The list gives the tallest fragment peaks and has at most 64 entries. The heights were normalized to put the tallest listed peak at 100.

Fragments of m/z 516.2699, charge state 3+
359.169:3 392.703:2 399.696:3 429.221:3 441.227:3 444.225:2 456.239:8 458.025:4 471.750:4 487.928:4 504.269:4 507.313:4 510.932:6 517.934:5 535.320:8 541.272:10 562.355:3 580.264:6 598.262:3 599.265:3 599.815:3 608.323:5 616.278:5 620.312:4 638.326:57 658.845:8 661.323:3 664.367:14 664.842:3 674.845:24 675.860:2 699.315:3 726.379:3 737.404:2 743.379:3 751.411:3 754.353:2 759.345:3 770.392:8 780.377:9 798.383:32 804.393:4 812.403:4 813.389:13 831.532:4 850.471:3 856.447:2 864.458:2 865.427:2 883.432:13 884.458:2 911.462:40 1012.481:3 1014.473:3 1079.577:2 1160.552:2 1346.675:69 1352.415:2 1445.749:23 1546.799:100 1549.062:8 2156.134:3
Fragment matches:
  535.320 y4
  664.367 y5
  864.458 y7
  608.323 y9²⁺
  1346.675 y10
  1445.749 y11
  812.403 b6
  883.432 b7
  1012.481 b8
  599.815 y9-NH3²⁺
  664.842 y10-H2O²⁺
  865.427 b7-H2O
  1546.799 p
Ranked matches:
* TVMHK[+86.0368]EAEFLQK (90%)
Mods: hydroxyisobutyrylation on K5
Chemical formula: C69H111N17O21S
Calculated mass: 1545.7861 Da
Matched intensity: 42%
Bonds covered: 7 of 11
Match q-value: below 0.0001
Source protein: Phosphatidylinositol 4-phosphate 5-kinase type-1 gamma (Pip5k1c, O70161)
Organism: Mus musculus
Order not shown by the fragments: H4-K5, F9-K12

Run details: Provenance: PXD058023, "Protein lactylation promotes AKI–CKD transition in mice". Sampled organism(s): Mus musculus. Kidney tissue ground in liquid nitrogen and lysed in 8 M urea with deacetylase inhibitors (NAM, TSA). Proteins reduced with DTT, alkylated with iodoacetamide and digested with trypsin. Lactyl-lysine peptides enriched, analysed by LC-MS/MS on a timsTOF Pro. Experimental condition: material: kidney. Cleaved with trypsin. Tandem mass spectra were obtained on timsTOF Pro. Fragments with a clear isotope pattern were recalculated as singly charged ions.